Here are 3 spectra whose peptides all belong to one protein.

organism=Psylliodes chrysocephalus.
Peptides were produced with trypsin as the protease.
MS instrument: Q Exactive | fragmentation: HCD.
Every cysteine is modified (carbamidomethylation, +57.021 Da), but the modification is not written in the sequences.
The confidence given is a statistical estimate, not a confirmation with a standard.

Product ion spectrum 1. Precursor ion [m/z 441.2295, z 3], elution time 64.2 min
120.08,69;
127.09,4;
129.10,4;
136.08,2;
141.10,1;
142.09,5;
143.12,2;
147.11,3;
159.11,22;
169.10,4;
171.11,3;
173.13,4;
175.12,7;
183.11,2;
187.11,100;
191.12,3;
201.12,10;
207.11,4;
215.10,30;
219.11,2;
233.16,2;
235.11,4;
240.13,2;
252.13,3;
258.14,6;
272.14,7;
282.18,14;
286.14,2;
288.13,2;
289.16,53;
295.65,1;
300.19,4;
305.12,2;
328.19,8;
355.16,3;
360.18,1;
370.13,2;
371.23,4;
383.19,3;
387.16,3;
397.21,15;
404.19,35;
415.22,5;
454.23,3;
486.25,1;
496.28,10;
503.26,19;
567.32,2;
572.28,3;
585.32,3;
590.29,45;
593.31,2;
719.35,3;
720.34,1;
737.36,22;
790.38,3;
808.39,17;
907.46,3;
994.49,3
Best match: DVLSVAFSVDNR
Posterior probability: 0.99
Fragment assignments:
175.12,y1
289.16,y2
404.19,y3
503.26,y4
252.13,y4^2
590.29,y5
295.65,y5^2
737.36,y6
808.39,y7
907.46,y8
994.49,y9
215.10,b2
328.19,b3
415.22,b4
585.32,b6
272.14,y2-NH3
387.16,y3-NH3
572.28,y5-H2O
719.35,y6-H2O
360.18,y6-H2O^2
790.38,y7-H2O
397.21,b4-H2O
496.28,b5-H2O
567.32,b6-H2O
187.11,a2
300.19,a3
143.12,internal VA-CO
171.11,internal VA
173.13,internal LS-CO
183.11,internal LS-H2O
191.12,internal AF-CO
201.12,internal LS
207.11,internal FS-CO
219.11,internal AF
235.11,internal FS
240.13,internal SVA-H2O
258.14,internal SVA
371.23,internal LSVA
120.08,immonium F

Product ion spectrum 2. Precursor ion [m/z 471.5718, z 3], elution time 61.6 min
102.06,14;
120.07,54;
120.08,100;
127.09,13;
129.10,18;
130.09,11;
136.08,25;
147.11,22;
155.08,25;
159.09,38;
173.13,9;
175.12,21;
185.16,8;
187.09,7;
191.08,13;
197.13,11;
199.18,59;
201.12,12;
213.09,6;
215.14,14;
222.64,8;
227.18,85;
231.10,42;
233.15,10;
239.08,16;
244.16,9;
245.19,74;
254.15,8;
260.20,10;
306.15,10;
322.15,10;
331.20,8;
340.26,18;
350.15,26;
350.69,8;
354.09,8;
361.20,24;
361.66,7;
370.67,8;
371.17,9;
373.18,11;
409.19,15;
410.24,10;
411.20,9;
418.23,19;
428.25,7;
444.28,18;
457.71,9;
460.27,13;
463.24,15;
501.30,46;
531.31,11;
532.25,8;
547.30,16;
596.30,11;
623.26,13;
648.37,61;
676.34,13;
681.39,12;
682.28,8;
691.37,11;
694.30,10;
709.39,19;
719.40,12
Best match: YWLCAAFGPSIK
Posterior probability: 0.99
Fragment assignments:
147.11,y1
260.20,y2
444.28,y4
222.64,y4^2
501.30,y5
648.37,y6
719.40,y7
350.15,b2
463.24,b3
623.26,b4
694.30,b5
129.10,y1-H2O
130.09,y1-NH3
322.15,a2
373.18,internal AFGP
120.08,immonium F
136.08,immonium Y
159.09,immonium W

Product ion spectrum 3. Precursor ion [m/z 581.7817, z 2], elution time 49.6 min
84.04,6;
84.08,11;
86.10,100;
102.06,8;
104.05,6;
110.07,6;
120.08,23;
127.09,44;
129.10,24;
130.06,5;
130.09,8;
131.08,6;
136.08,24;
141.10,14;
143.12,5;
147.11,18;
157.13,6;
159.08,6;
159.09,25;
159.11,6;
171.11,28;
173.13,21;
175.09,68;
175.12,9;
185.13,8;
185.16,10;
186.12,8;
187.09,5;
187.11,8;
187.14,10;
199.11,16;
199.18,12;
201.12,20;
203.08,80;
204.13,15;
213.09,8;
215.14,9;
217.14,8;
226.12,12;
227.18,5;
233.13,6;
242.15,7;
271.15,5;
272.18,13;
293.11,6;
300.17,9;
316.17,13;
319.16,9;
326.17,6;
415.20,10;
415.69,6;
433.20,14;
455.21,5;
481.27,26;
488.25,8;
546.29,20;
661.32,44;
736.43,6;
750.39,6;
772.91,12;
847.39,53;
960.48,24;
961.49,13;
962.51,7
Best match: AMLWDLNDGK
Posterior probability: 0.99
Fragment assignments:
147.11,y1
204.13,y2
319.16,y3
433.20,y4
546.29,y5
661.32,y6
847.39,y7
960.48,y8
203.08,b2
316.17,b3
129.10,y1-H2O
130.09,y1-NH3
186.12,y2-H2O
187.11,y2-NH3
415.20,y4-H2O
415.69,y7-NH3^2
175.09,a2
84.08,immonium K-NH3
86.10,immonium L/I
104.05,immonium M
159.09,immonium W

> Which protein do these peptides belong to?
Small ribosomal subunit protein RACK1 (PSYICH_LOCUS9786, A0A9P0D1D7).

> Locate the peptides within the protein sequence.
DVLSVAFSVDNR (107-118), AMLWDLNDGK (216-225), YWLCAAFGPSIK (246-257).

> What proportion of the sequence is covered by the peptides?
Covered residues: 34/317 (11%).